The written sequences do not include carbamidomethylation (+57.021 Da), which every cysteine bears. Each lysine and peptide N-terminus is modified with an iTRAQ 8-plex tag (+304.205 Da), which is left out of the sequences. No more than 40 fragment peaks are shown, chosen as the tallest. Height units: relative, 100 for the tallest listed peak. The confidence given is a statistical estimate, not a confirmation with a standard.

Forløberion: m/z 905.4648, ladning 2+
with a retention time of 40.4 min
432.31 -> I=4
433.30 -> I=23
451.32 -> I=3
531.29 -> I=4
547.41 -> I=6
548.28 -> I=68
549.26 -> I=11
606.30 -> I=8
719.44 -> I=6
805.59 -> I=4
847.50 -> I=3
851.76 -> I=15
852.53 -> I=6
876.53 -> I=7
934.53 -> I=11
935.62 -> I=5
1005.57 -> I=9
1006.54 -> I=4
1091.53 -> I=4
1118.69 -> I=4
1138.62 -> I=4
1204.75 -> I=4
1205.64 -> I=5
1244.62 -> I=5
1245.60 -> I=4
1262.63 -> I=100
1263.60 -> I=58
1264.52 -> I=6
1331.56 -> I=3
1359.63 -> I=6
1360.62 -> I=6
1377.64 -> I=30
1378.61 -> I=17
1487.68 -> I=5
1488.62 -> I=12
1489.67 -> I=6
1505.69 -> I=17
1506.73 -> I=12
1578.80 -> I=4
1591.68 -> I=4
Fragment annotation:
y4	432.31
y6	606.30
y7	719.44
y8	847.50
y9	934.53
y10	1005.57
y11	1118.69
y12	1205.64
y13	1262.63
y14	1377.64
b1	433.30
b2	548.28
b5	805.59
b6	876.53
b8	1091.53
b9	1204.75
b13	1578.80
y13-18	1244.62
y14-18	1359.63
b2-17	531.29
b2 M+1	549.26
y10 M+1	1006.54
y13 M+1	1263.60
y14 M+1	1378.61
Proposed peptides:
  QN(+0.98)GSLASQISSAEGR	confident, 99%
Calculated monoisotopic mass: 1808.9171 Da | Bond coverage: 11 of 14 | Neutral mass: 1808.915 Da | Residues whose order the peaks leave open: A12-E13, G14-R15

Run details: The analysed material came from Rattus rattus. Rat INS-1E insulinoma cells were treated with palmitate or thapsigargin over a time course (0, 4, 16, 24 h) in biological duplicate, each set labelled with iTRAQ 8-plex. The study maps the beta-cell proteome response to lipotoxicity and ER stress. Conditions of this sample: material: INS-1E insulinoma cells; strain: INS-1E. Digestion was done with trypsin. Mass spectrometer: LTQ Orbitrap Velos. Fragmentation method: CID. Expect fragment mass errors of up to 0.5 m/z.